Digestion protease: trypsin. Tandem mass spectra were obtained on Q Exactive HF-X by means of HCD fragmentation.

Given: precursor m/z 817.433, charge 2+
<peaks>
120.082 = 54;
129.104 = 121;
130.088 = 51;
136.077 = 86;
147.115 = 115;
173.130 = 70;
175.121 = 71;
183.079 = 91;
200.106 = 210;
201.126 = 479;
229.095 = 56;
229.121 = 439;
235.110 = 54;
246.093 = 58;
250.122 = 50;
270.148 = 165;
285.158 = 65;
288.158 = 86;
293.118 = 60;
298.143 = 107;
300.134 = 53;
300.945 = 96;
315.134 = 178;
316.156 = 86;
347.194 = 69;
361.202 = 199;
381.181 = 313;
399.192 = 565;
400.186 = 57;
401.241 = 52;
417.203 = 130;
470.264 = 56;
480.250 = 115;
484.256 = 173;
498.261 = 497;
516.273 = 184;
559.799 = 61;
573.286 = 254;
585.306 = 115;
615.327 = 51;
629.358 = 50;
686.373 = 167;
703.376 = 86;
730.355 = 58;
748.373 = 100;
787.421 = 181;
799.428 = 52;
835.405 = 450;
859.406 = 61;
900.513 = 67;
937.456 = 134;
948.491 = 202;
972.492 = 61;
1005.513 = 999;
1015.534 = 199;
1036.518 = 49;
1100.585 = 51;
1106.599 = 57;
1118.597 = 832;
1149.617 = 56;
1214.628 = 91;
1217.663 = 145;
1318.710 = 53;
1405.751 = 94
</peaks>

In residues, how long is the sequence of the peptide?
It contains 15 residues.

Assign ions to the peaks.
y(1)+ at 147.115; y(3)+ at 347.194; y(4)+ at 484.256; y(5)+ at 585.306; y(6)+ at 748.373; y(7)+ at 835.405; y(8)+ at 948.491; y(9)+ at 1005.513; y(10)+ at 1118.597; y(10)++ at 559.799; y(11)+ at 1217.663; y(12)+ at 1318.710; y(13)+ at 1405.751; y(13)++ at 703.376; b(2)+ at 229.121; b(3)+ at 316.156; b(4)+ at 417.203; b(5)+ at 516.273; b(6)+ at 629.358; b(7)+ at 686.373; y(1)-H2O+ at 129.104; y(1)-NH3+ at 130.088; y(6)-H2O+ at 730.355; y(10)-H2O+ at 1100.585; b(3)-H2O+ at 298.143; b(4)-H2O+ at 399.192; b(5)-H2O+ at 498.261; a(2)+ at 201.126; a(3)+ at 288.158; internal ISTV at 401.241; immonium Y at 136.077

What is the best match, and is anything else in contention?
{"DISTVLGISYTHAEK": "high"}

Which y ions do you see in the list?
y1, y3, y4, y5, y6, y7, y8, y9, y10, y11, y12 and y13.